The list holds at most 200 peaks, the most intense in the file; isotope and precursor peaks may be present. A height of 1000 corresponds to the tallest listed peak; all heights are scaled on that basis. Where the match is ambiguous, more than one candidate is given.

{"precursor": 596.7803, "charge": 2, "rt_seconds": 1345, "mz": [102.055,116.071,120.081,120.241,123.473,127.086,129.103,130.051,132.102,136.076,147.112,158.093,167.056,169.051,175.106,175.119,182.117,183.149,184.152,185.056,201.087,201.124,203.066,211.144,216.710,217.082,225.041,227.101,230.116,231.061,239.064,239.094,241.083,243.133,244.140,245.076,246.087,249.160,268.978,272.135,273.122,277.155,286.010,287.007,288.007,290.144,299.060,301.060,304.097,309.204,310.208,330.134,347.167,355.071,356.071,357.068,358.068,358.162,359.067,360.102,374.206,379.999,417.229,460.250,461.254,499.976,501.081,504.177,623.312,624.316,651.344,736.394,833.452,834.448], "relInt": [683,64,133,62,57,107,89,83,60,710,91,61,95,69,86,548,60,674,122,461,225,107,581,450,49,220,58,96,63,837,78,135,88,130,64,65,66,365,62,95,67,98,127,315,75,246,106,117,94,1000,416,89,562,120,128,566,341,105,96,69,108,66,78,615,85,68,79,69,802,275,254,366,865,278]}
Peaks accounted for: 175.12 (y(1)), 290.14 (y(2)), 347.17 (y(3)), 460.25 (y(4)), 623.31 (y(5)), 736.39 (y(6)), 833.45 (y(7)), 417.23 (y(7)++), 231.06 (b(2)), 360.10 (b(3)), 158.09 (y(1)-NH3), 272.14 (y(2)-H2O), 273.12 (y(2)-NH3), 203.07 (a(2)), 183.15 (int PL-CO), 211.14 (int PL), 217.08 (int DE-CO), 227.10 (int EP), 245.08 (int DE), 249.16 (int LY-CO), 277.16 (int LY), 374.21 (int PLY), 102.06 (immonium E), 136.08 (immonium Y), 184.15 (int PL-CO M+1), 461.25 (y(4) M+1), 624.32 (y(5) M+1), 834.45 (y(7) M+1)
Candidates: {"DDEPLYIGN(deam)R": 0.99}
Mods: deamidation on N9; Chemical formula: C51H77N13O20; Source protein: Neurofascin (NFASC, O94856); Observed mass: 1191.546 Da

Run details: Sample origin: Homo sapiens. Recorded for this sample: run type: fraction series; material: post-mortem brain tissue; clinical group: dementia; fraction: ERLIC fraction 20. Peptides were generated by digestion with trypsin. Fragmentation method: HCD.